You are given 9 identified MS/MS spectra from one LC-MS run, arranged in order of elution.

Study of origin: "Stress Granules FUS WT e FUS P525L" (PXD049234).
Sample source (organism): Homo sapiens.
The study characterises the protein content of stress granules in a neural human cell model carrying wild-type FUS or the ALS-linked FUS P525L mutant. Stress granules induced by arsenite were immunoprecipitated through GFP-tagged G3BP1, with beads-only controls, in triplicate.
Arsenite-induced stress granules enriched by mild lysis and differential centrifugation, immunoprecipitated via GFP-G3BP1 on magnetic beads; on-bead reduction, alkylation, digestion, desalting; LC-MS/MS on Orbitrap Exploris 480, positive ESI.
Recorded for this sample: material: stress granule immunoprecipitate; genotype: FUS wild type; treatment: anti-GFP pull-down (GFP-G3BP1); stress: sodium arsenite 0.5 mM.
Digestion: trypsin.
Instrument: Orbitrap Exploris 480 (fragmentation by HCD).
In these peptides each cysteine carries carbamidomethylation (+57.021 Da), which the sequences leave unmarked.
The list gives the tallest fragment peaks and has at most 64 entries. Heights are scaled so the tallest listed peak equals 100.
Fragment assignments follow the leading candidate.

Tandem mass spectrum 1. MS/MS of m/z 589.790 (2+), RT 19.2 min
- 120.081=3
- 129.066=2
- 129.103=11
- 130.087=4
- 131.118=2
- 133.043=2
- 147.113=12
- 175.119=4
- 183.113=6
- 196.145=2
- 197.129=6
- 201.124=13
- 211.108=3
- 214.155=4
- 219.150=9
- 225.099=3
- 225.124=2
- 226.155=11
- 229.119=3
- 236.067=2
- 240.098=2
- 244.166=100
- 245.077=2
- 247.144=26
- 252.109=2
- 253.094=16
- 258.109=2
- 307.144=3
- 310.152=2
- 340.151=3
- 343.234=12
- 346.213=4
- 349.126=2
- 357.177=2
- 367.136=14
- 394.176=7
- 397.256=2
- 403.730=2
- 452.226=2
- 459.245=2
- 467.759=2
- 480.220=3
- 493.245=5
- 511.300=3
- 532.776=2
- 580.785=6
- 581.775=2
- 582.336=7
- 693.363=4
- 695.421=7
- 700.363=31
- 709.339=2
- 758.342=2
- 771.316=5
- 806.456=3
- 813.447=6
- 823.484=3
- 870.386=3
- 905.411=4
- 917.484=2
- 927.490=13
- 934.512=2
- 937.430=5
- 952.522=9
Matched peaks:
y_1 147.113
y_2 307.144
y_3 394.176
y_4 493.245
y_6 693.363
y_8 937.430
b_3 357.177
y_1-H2O 129.103
y_1-NH3 130.087
b_2-NH3 225.124
b_3-NH3 340.151
a_2 214.155
precursor-H2O^2+ 580.785
immonium C(cam) 133.043
Interpretation: QLDETVVSCK 0.90
Molecular formula: C48H83N13O19S; Precursor neutral mass: 1177.565 Da

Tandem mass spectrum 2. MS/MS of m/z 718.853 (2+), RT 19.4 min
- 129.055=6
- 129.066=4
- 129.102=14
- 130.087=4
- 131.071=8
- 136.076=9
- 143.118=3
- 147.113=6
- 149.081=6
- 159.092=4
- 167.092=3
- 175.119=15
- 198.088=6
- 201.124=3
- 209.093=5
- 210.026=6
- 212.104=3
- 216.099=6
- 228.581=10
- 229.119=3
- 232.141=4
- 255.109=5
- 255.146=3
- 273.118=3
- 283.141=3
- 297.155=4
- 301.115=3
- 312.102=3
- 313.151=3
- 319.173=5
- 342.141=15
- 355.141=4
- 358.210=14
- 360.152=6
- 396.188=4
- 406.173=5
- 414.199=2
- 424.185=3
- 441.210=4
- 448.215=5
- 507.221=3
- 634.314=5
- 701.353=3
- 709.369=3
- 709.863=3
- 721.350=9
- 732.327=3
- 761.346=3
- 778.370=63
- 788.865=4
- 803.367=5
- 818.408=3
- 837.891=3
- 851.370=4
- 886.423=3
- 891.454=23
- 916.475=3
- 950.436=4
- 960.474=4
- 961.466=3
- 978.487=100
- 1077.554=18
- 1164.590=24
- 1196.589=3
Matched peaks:
y_1 175.119
y_2 232.141
y_3 319.173
y_4 448.215
y_6 634.314
y_7 721.350
y_8 778.370
y_9 891.454
y_10 978.487
y_11 1077.554
y_12 1164.590
b_3 273.118
b_4 360.152
y_8-NH3 761.346
y_10-H2O 960.474
y_10-NH3 961.466
b_3-H2O 255.109
b_4-H2O 342.141
b_5-H2O 441.210
internal SQ-H2O 198.088
internal SL 201.124
internal SQ 216.099
internal VE 229.119
Interpretation: GSQSVSLGSSVESGR 0.99
Molecular formula: C56H97N19O25; Precursor neutral mass: 1435.691 Da

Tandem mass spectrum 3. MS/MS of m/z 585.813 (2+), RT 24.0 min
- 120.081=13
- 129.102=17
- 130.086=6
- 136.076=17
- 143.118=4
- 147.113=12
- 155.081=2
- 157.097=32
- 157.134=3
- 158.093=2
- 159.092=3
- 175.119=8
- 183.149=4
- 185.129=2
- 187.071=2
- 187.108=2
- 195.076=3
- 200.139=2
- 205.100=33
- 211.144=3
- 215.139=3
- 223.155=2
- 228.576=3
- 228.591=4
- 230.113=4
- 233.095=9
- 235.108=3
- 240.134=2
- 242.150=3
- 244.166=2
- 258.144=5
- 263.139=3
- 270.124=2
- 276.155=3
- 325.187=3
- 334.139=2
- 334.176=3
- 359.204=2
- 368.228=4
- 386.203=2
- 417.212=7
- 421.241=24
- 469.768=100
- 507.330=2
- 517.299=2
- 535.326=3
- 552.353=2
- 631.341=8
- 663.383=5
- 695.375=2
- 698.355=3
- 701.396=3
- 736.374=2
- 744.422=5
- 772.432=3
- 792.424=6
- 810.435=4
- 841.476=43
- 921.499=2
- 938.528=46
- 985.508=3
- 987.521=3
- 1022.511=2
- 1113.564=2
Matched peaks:
y_1 147.113
y_2 276.155
y_4 517.299
y_5 631.341
y_6 744.422
y_7 841.476
y_7^2+ 421.241
y_8 938.528
y_8^2+ 469.768
b_2 233.095
y_1-H2O 129.102
y_1-NH3 130.086
y_2-H2O 258.144
y_3-H2O 386.203
y_8-NH3 921.499
a_2 205.100
internal PI-CO 183.149
internal PI 211.144
internal LQ 242.150
internal PIN 325.187
internal PPINL 535.326
internal PPINLQ 663.383
internal PINLQE 695.375
Interpretation: TMPPINLQEK 0.99
Molecular formula: C51H87N13O16S; Precursor neutral mass: 1169.611 Da

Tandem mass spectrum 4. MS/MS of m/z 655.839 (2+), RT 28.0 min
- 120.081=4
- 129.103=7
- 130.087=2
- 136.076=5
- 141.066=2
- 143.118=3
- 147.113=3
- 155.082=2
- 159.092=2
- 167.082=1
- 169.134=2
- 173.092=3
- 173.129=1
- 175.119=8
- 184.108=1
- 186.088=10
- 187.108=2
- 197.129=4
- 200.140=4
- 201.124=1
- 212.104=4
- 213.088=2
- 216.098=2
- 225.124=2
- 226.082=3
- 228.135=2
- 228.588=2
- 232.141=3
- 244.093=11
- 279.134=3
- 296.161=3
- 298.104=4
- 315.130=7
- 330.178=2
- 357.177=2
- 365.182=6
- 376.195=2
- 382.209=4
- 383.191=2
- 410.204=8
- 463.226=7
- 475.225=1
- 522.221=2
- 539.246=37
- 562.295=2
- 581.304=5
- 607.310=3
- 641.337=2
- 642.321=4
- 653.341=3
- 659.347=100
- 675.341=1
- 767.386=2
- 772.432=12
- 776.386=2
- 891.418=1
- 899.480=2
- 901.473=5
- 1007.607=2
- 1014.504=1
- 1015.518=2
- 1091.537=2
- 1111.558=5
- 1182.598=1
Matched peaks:
y_1 175.119
y_3 376.195
y_4 463.226
y_5 562.295
y_6 659.347
y_6^2+ 330.178
y_7 772.432
y_8 901.473
y_9 1015.518
b_2 225.124
b_3 296.161
b_4 410.204
b_5 539.246
y_6-H2O 641.337
y_6-NH3 642.321
b_3-NH3 279.134
b_5-NH3 522.221
a_2 197.129
a_4 382.209
internal AN 186.088
internal VS 187.108
internal NE-CO 216.098
internal NE-H2O 226.082
internal NE 244.093
internal ANE 315.130
internal NEI 357.177
Interpretation: (-17.03)-QIANEIPVSSNR 0.99
Molecular formula: C55H91N17O20; Precursor neutral mass: 1309.663 Da

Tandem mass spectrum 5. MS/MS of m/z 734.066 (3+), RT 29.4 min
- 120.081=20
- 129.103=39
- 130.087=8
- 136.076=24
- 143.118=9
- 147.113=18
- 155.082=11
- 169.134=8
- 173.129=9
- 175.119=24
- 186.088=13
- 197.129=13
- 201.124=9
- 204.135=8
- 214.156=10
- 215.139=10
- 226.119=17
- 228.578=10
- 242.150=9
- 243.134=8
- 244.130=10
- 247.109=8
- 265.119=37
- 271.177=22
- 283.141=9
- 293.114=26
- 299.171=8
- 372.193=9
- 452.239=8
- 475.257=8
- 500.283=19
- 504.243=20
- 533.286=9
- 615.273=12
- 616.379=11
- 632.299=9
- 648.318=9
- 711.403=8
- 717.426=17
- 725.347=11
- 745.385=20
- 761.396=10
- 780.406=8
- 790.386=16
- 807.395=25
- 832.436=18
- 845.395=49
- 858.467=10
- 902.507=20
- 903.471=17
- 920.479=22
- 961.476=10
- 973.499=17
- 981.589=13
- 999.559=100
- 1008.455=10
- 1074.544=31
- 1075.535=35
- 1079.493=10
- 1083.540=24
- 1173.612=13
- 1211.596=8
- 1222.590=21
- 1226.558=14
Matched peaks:
y_1 175.119
y_5 616.379
y_6 717.426
y_8 902.507
y_9 999.559
y_9^2+ 500.283
b_3 186.088
b_4 299.171
b_10 780.406
a_4 271.177
internal PGA 226.119
internal QGP 283.141
Interpretation: AGGLPGAAQGPPNLPGQTTIQVR 0.90
Molecular formula: C95H158N30O30; Precursor neutral mass: 2199.176 Da

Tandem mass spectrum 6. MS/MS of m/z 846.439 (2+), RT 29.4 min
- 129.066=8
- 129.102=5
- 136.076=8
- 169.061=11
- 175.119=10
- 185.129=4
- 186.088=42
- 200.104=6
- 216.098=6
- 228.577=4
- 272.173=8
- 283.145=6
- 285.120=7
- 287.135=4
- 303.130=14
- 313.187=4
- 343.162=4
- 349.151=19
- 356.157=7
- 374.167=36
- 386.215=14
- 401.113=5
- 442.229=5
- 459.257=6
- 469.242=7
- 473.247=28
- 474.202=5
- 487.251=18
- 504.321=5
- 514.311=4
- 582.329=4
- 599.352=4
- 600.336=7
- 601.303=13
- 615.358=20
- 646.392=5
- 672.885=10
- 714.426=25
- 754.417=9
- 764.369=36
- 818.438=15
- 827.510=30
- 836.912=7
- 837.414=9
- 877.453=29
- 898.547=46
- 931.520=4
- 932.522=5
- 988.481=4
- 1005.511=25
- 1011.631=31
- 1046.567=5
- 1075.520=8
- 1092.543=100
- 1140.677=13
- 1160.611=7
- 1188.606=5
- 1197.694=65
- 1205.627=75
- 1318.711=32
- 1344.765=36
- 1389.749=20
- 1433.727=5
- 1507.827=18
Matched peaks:
y_1 175.119
y_3 386.215
y_4 473.247
y_5 601.303
y_6 764.369
y_7 877.453
y_8 1005.511
y_9 1092.543
y_10 1205.627
y_11 1318.711
y_12 1389.749
b_3 303.130
b_4 374.167
b_5 487.251
b_6 600.336
y_8-NH3 988.481
y_9-NH3 1075.520
y_10-NH3 1188.606
b_3-H2O 285.120
b_4-H2O 356.157
b_5-H2O 469.242
b_6-H2O 582.329
a_5 459.257
internal AL 185.129
internal QA 200.104
internal SQ 216.098
internal SQA 287.135
internal QAL 313.187
immonium Y 136.076
Interpretation: SSQALLSQLYQSPNR 0.99
Molecular formula: C72H118N22O25; Precursor neutral mass: 1690.863 Da

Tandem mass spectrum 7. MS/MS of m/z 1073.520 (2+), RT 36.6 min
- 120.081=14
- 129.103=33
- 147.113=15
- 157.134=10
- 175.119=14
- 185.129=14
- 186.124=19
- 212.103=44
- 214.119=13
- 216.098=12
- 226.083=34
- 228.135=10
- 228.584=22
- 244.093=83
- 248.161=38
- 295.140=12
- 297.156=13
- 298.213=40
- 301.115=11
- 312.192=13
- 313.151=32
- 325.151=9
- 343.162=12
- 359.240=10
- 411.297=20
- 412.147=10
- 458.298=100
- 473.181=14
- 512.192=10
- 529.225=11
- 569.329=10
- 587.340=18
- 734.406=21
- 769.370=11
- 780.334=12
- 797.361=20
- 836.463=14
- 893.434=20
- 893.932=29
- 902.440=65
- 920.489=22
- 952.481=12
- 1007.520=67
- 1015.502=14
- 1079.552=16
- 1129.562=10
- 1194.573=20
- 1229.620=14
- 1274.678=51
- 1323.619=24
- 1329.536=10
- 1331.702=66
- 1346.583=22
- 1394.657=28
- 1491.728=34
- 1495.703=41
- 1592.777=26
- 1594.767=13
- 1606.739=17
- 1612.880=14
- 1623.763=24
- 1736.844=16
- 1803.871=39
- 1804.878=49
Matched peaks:
y_1 147.113
y_2 248.161
y_4 458.298
y_5 587.340
y_6 734.406
y_7 920.489
y_8 1007.520
y_11 1274.678
y_12 1331.702
y_13 1491.728
y_14 1592.777
y_16 1803.871
y_16^2+ 902.440
b_2 244.093
b_3 343.162
y_1-H2O 129.103
y_5-H2O 569.329
y_16-H2O^2+ 893.434
y_16-NH3^2+ 893.932
b_2-H2O 226.083
b_3-H2O 325.151
a_2 216.098
internal NV-CO 186.124
internal PN 212.103
internal NV 214.119
internal PNT-H2O 295.140
internal PIT 312.192
internal PNT 313.151
internal PNTC 473.181
immonium F 120.081
y_16 isotope 1804.878
Interpretation: ENVPNTCGPGISWFEPITK 0.99
Molecular formula: C96H144N24O30S; Precursor neutral mass: 2145.025 Da

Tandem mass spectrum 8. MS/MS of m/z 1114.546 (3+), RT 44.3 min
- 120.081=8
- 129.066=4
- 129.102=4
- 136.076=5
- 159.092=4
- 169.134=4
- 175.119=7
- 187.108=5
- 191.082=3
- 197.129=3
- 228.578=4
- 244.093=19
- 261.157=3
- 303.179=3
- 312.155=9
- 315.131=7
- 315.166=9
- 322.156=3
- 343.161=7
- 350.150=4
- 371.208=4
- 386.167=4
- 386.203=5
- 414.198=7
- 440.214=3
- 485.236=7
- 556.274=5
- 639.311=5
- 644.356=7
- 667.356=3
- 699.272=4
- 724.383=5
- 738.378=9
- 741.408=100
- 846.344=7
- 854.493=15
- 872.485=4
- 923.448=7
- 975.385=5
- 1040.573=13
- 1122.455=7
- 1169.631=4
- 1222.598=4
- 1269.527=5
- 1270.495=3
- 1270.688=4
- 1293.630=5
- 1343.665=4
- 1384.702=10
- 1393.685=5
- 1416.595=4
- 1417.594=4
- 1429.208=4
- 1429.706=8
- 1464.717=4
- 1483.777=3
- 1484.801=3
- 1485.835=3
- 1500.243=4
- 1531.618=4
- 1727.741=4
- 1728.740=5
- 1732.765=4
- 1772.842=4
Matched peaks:
y_1 175.119
y_2 303.179
y_5 644.356
y_6 741.408
y_6^2+ 371.208
y_7 854.493
y_8 1040.573
y_11 1384.702
y_12 1483.777
y_14 1772.842
y_21^2+ 1293.630
y_23^2+ 1393.685
y_24^2+ 1429.208
y_25^2+ 1464.717
y_26^2+ 1500.243
b_2 129.066
b_3 244.093
b_4 343.161
b_5 414.198
b_6 485.236
b_7 556.274
y_6-NH3 724.383
b_8-H2O 639.311
b_9-H2O 738.378
a_4 315.166
a_5 386.203
immonium F 120.081
immonium W 159.092
y_24^2+ isotope 1429.706
Interpretation: GADVAAATVLTFLDSHCEVNTEWLPPMLQR 0.99
Molecular formula: C147H229N39O46S2; Precursor neutral mass: 3340.616 Da

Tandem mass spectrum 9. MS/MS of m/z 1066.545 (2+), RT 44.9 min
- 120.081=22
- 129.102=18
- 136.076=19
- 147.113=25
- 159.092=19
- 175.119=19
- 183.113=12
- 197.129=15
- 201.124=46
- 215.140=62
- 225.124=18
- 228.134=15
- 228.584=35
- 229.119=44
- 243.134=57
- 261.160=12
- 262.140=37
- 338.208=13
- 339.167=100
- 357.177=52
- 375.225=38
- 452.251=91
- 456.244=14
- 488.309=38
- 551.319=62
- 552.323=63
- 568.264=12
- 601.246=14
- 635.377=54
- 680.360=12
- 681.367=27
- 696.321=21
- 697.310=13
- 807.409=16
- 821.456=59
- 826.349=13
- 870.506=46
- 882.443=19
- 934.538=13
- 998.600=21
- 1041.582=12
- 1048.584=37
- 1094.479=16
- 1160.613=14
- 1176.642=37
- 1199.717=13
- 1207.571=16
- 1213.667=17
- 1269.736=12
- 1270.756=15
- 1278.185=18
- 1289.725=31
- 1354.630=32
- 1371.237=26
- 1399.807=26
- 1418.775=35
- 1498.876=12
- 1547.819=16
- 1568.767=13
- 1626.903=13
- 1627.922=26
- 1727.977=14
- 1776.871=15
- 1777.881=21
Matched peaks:
y_1 147.113
y_2 262.140
y_3 375.225
y_4 488.309
y_5 635.377
y_6 821.456
y_7 934.538
y_8 1048.584
y_9 1176.642
y_10 1289.725
y_11 1418.775
y_12 1547.819
y_14 1776.871
b_2 243.134
y_1-H2O 129.102
b_2-H2O 225.124
b_3-H2O 338.208
b_5-NH3 568.264
b_6-H2O 696.321
b_6-NH3 697.310
b_7-NH3 826.349
a_2 215.140
internal LLDN 456.244
immonium F 120.081
immonium W 159.092
y_14 isotope 1777.881
Interpretation: ELLDNEELQNLWFLLDK 0.99
Molecular formula: C98H150N22O31; Precursor neutral mass: 2131.075 Da
Probable second peptide in the scan: FYSPATIFIDEIDSICSR (2+, m/z 1067.51): y_1 175.119, y_9 1094.479, y_10 1207.571, y_11 1354.630, y_13 1568.767